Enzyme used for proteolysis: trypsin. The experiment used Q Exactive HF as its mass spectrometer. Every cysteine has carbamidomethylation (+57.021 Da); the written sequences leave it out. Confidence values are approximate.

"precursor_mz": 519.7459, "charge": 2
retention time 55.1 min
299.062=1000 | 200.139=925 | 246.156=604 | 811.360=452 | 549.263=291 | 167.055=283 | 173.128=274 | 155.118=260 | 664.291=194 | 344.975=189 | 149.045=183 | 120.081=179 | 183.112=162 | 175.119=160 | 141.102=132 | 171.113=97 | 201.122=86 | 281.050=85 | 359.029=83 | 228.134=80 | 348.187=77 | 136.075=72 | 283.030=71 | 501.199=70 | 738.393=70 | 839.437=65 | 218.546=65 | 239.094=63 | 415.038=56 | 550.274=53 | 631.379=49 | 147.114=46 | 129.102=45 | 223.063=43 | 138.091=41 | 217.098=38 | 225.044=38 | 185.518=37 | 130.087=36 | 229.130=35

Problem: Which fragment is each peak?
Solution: 120.081 = immonium F | 175.119 = y1 | 200.139 = a2 | 228.134 = b2 | 229.130 = y2-NH3 | 246.156 = y2 | 549.263 = y5 | 664.291 = y6 | 811.360 = y7

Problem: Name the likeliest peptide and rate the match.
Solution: NIFDSTDAR [confident, 99%]